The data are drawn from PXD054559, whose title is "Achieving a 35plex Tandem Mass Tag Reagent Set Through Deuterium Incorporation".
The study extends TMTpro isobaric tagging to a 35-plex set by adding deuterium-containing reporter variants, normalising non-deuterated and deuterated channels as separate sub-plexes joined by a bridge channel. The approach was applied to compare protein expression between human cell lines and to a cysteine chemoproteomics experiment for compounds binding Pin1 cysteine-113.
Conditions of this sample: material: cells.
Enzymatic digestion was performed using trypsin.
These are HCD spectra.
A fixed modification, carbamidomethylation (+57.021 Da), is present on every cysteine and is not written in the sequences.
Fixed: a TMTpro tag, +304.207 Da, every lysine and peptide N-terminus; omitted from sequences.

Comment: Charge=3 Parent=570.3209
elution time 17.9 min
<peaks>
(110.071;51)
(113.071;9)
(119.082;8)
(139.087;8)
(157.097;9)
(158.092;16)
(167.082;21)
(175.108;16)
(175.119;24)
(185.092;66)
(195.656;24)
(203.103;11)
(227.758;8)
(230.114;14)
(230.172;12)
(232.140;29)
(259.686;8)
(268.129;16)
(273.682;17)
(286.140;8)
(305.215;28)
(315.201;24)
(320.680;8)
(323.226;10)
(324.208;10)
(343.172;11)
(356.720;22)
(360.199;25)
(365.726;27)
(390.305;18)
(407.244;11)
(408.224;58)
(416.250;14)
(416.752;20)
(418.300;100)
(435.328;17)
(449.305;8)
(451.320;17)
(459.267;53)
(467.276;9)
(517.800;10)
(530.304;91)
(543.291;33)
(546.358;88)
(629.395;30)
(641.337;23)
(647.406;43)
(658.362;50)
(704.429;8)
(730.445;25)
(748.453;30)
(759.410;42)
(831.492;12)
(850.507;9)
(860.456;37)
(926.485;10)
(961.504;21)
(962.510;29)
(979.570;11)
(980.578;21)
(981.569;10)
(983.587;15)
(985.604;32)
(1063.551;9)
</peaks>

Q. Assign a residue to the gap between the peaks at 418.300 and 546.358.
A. Observed 128.058, residue mass 128.059, matched to glutamine (Q).

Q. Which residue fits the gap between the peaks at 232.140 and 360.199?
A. Difference 128.059, in line with glutamine (Q) (residue mass 128.059).

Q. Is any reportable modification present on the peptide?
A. None.

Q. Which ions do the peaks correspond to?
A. 158.092 y(1)-NH3; 175.108 internal TT-CO; 175.119 y(1); 185.092 internal TT-H2O; 203.103 internal TT; 230.114 internal QT; 232.140 y(2); 305.215 whole tag; 343.172 y(3)-NH3; 360.199 y(3); 390.305 a(1); 418.300 b(1); 459.267 y(4); 530.304 y(5); 546.358 b(2); 629.395 b(3)-H2O; 641.337 y(6)-NH3; 647.406 b(3); 658.362 y(6); 730.445 b(4)-H2O; 748.453 b(4); 759.410 y(7); 831.492 b(5)-H2O; 860.456 y(8); 961.504 y(9)

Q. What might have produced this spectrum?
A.
1. IQTTTTTQAVQGR: 99%

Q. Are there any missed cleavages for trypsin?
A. Missed cleavages: none.

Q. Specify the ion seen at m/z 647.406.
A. m/z 647.406 is labelled b(3), which refers to the first 3 residues (IQT), charge 1+.

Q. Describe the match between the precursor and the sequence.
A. Using the theoretical m/z of 570.3219, one obtains an error of -1.8 ppm.

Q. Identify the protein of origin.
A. Neurobeachin (NBEA, Q8NFP9), residues 1280 to 1292.